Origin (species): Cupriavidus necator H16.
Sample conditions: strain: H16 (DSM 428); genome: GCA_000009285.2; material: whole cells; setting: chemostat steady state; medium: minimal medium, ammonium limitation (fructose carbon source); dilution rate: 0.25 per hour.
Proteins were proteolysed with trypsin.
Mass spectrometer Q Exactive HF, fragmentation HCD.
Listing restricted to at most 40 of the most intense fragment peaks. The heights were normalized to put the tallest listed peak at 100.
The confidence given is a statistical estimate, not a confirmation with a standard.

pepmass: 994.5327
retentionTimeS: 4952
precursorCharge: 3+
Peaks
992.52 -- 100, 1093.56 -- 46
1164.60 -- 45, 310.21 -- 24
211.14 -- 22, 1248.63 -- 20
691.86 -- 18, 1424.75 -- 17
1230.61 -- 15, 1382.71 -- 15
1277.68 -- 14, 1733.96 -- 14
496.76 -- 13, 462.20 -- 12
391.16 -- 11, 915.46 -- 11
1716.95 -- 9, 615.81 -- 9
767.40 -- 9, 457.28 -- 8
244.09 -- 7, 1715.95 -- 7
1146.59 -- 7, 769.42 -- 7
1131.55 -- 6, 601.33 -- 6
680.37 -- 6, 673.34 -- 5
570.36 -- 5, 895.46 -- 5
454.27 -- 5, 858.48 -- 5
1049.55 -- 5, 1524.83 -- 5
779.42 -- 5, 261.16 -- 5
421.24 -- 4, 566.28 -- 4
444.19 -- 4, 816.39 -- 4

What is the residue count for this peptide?
Residues: 28.

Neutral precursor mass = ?
2980.576 Da, obtained as 3 × (m/z − 1.00728).

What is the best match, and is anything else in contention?
1) QDFAPISGVFSVPLVFLATPQSGFTSLR, very high, 99%

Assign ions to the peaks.
211.14 -> int(PI), 244.09 -> b2, 261.16 -> int(FL), 310.21 -> int(VPL), 391.16 -> b3, 444.19 -> b4-H2O, 454.27 -> int(PISGV), 457.28 -> int(PLVF), 462.20 -> b4, 496.76 -> y9²⁺, 570.36 -> int(PLVFL), 601.33 -> int(PISGVF), 680.37 -> y6, 767.40 -> y7, 816.39 -> b8, 858.48 -> y16-H2O²⁺, 895.46 -> y8, 915.46 -> b9, 992.52 -> y9, 1093.56 -> y10, 1131.55 -> b11-H2O, 1146.59 -> y11-H2O, 1164.60 -> y11, 1230.61 -> b12-H2O, 1248.63 -> b12, 1277.68 -> y12, 1424.75 -> y13, 1715.95 -> y16-H2O, 1716.95 -> y16-H2O+i, 1733.96 -> y16